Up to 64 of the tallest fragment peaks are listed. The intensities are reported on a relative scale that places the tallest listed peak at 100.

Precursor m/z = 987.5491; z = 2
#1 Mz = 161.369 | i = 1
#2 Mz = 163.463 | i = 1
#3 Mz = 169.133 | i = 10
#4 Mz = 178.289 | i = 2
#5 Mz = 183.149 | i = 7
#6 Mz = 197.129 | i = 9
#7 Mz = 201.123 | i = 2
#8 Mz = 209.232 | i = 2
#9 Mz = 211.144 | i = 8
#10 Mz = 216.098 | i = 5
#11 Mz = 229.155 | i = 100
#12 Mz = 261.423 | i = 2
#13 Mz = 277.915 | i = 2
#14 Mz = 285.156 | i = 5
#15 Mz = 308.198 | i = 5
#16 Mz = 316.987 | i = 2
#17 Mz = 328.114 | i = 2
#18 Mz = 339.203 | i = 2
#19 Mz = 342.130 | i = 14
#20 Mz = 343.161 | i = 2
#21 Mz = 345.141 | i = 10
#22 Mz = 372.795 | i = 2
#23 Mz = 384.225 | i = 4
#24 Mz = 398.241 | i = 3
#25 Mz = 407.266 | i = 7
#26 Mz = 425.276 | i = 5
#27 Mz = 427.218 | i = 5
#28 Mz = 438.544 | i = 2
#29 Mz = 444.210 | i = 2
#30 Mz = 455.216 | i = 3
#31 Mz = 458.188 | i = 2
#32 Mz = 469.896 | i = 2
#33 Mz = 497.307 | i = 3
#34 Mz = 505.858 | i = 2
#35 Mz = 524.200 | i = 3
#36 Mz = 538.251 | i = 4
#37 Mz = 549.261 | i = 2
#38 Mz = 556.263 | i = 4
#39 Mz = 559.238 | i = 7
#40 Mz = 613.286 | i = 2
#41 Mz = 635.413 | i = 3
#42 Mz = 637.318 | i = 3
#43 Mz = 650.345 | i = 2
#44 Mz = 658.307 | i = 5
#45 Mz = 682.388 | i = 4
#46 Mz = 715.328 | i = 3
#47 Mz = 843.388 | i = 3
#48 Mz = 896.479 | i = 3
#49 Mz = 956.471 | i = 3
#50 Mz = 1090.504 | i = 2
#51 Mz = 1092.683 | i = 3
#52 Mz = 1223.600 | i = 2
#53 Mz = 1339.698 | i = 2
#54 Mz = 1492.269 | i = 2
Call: TNEVDVGQIGINVPIPVPL
Certainty: 99%
Alternative assignments: nothing close
Modified residues: none
Formula: C89H148N22O28
Calculated monoisotopic mass: 1973.0833 Da
Explained intensity: 69%
Taxon: Caenorhabditis elegans
Measured neutral mass: 1973.084 Da
Order taken from the database: T1-N2, G10-V13, P14-I15, P16-V17, P18-L19
Fragment assignments: 229.16 -> y2; 425.28 -> y4; 635.41 -> y6; 216.10 -> b2; 345.14 -> b3; 444.21 -> b4; 559.24 -> b5; 658.31 -> b6; 715.33 -> b7; 843.39 -> b8; 956.47 -> b9; 1339.70 -> b13; 211.14 -> y2-H2O; 407.27 -> y4-H2O; 328.11 -> b3-NH3; 1223.60 -> b12-NH3; 169.13 -> int. VP-CO; 197.13 -> int. VP; 285.16 -> int. VGQ; 308.20 -> int. PIP; 343.16 -> int. NEV; 384.23 -> int. GINV; 398.24 -> int. VGQI; 458.19 -> int. NEVD

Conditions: The sample was prepared from Caenorhabditis elegans. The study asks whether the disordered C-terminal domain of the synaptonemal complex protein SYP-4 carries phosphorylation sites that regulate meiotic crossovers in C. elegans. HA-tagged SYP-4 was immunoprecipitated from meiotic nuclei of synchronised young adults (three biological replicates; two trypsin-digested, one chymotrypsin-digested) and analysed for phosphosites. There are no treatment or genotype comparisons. Experimental condition: strain: syp-4::ha(ie29); gfp::cosa-1(meIs8); genotype: HA-tagged SYP-4, GFP-tagged COSA-1; material: meiotic nuclei from germline; time: young adult (48 hours after L1); medium: peptone-enriched nematode growth medium with E. coli OP50; treatment: bait: anti-HA antibody (SYP-4::HA); extract: anti-HA immunoprecipitation, in-gel digestion. Protease used: chymotrypsin.